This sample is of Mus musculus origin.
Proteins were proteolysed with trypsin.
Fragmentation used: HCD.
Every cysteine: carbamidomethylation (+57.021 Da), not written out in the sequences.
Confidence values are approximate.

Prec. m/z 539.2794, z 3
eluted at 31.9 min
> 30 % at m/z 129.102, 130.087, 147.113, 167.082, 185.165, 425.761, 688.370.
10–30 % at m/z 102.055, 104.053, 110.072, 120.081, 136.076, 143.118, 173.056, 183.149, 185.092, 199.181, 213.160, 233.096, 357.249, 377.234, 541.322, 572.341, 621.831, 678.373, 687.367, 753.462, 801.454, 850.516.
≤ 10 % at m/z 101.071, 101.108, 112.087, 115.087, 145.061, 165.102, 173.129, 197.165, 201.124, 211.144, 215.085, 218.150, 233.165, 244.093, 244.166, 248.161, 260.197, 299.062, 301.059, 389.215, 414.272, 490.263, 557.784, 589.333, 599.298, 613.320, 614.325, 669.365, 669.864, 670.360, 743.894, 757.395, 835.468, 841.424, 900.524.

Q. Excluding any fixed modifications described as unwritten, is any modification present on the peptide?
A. Modifications to report: none.

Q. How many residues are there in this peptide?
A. The peptide has 13 residues.

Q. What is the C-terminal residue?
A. Lysine [K].

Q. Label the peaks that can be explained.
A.
147.113,y1 +K
248.161,y2 +T
541.322,y4 +HR
670.360,y5 +E
757.395,y6 +S
621.831,y10++
678.373,y11++ +L
743.894,y12++ +M
129.102,y1-H2O
130.087,y1-NH3
613.320,y10-NH3++
669.365,y11-H2O++
669.864,y11-NH3++
599.298,b5-H2O
841.424,b7-H2O
102.055,a1
233.096,a2
101.108,imm. K
104.053,imm. M
110.072,imm. H
112.087,imm. R-NH3

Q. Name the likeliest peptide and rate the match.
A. EMLSRLESEHRTK
Reliability: 99%